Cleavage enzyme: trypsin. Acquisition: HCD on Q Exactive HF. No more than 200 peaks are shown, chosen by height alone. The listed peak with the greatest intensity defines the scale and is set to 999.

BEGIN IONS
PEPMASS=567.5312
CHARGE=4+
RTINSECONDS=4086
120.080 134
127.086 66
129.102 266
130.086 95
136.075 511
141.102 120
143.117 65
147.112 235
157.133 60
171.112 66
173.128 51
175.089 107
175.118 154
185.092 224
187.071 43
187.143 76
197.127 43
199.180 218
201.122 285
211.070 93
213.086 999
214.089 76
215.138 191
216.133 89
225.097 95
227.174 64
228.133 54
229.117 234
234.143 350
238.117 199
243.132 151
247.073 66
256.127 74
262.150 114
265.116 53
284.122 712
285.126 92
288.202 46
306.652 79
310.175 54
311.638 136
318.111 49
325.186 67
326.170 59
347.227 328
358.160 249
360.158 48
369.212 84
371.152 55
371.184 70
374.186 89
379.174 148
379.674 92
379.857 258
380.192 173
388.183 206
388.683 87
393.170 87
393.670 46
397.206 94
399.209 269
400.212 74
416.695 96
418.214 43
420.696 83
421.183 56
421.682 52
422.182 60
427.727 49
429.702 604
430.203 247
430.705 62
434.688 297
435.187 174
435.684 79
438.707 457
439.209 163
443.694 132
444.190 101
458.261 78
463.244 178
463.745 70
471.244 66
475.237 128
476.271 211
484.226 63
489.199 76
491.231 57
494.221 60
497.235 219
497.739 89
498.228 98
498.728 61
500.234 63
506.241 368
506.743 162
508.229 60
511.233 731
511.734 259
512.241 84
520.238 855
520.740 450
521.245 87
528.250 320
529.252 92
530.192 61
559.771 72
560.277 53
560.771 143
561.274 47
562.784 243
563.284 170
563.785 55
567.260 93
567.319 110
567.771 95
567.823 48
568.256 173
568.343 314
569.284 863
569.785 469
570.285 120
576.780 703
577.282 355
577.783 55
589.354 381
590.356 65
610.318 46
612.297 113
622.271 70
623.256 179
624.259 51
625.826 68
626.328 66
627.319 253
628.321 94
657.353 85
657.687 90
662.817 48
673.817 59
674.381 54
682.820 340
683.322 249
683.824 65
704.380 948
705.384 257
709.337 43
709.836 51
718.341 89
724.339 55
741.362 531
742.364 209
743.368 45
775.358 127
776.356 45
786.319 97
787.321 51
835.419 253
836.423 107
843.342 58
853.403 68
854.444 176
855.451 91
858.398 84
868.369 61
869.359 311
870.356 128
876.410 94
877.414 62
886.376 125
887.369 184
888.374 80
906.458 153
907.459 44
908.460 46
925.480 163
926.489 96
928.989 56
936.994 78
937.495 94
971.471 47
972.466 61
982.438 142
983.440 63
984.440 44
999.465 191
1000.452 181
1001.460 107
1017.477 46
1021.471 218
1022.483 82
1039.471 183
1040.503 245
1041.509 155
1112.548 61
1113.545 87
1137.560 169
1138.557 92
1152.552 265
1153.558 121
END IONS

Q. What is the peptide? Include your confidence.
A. QPYHNYTLLPDALNVEHSR
Confidence in the match: high

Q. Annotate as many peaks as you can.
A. Imm-Y = 136.075, y1 = 175.118, y2 = 262.150, int(PDA) = 284.122, int(PDA) M+1 = 285.126, b5-H2O 2+ = 311.638, int(LPD) = 326.170, y6 2+ = 371.184, y10 3+ = 379.857, y10 3+ M+1 = 380.192, b6-H2O 2+ = 393.170, b6-H2O 2+ M+1 = 393.670, int(LPDA) = 397.206, y3 = 399.209, y3 M+1 = 400.212, y7 2+ = 427.727, b7-H2O 2+ = 443.694, y8 2+ = 463.244, y8 2+ M+1 = 463.745, b8-H2O 2+ = 500.234, b4-H2O = 508.229, y4 = 528.250, y4 M+1 = 529.252, y10-NH3 2+ = 560.771, y10-NH3 2+ M+1 = 561.274, y10 2+ = 569.284, y10 2+ M+1 = 569.785, y10 2+ M+2 = 570.285, int(PDALNV) = 610.318, b5-H2O = 622.271, b5-NH3 = 623.256, b5-NH3 M+1 = 624.259, y11 2+ = 625.826, y11 2+ M+1 = 626.328, y5 = 627.319, y5 M+1 = 628.321, b11-H2O 2+ = 662.817, y6-NH3 = 724.339, y6 = 741.362, y6 M+1 = 742.364, y6 M+2 = 743.368, b6-NH3 = 786.319, b6-NH3 M+1 = 787.321, y7 = 854.444, y7 M+1 = 855.451, b7-H2O = 886.376, b7-NH3 = 887.369, b7-NH3 M+1 = 888.374, y8-NH3 = 908.460, y8 = 925.480, y8 M+1 = 926.489, b8-H2O = 999.465, b8-NH3 = 1000.452, b8-NH3 M+1 = 1001.460, b8 = 1017.477, y9 = 1040.503, y9 M+1 = 1041.509, b9-H2O = 1112.548, y10 = 1137.560, y10 M+1 = 1138.557

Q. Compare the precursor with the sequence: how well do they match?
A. Theory gives m/z 567.5355; the error is then -7.7 ppm.

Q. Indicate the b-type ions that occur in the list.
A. b8.

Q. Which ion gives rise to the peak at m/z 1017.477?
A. The signal at m/z 1017.477 corresponds to b8, namely the first 8 residues (QPYHNYTL), charge 1+.

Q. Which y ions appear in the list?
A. y1, y2, y3, y4, y5, y6, y7, y8, y9, y10 and y11.